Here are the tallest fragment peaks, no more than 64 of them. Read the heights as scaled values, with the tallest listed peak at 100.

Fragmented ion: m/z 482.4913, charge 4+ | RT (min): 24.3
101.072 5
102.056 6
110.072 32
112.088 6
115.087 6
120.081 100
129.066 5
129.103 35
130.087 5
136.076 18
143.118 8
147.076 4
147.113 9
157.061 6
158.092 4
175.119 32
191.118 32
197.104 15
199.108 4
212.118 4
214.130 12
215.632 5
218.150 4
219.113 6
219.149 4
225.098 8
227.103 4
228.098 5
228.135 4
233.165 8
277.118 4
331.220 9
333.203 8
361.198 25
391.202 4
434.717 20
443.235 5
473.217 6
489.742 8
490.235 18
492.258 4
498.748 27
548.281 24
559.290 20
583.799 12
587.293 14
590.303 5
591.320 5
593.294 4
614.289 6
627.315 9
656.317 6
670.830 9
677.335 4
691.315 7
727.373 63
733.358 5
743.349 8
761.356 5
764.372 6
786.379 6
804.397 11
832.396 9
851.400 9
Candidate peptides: {"GRFPESSAVQSSSFERR": "99%"}
Precursor error: +0.9 ppm
Explained intensity: 59%
Protein match: SAFB-like transcription modulator (SLTM, Q9NWH9)
Position in protein: 777-793
Organism: Homo sapiens
Fragment matches: 120.081 = immonium F, 175.119 = y1, 498.748 = y8++, 361.198 = b3, 548.281 = y9++, 434.717 = y7++, 490.235 = y8-NH3++, 197.104 = b2-NH3, 587.293 = b5, 214.130 = b2, 583.799 = y10++, 804.397 = a8, 331.220 = y2, 851.400 = y7-NH3, 627.315 = y11++, 670.830 = y12++, 832.396 = b8, 489.742 = y8-H2O++, 743.349 = b7-H2O, 333.203 = a3, 656.317 = b6-H2O, 102.056 = immonium E, 764.372 = y6-NH3, 112.088 = immonium R-NH3, 101.072 = immonium Q, 590.303 = y4-NH3, 733.358 = a7, 761.356 = b7, 443.235 = y3-NH3, 677.335 = y5-NH3, 228.135 = int. VQ, 391.202 = y6++, 158.092 = y1-NH3, 277.118 = int. FE, 199.108 = int. PE-CO, 227.103 = int. PE

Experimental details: The sample comes from Homo sapiens. Sample details: material: primary fibroblasts; treatment: untreated control; extract: nuclear protein fraction; method: LC-MS/MS Q Exactive, data-dependent, label-free. Peptides were produced with trypsin as the protease. Fragment ions were generated by HCD.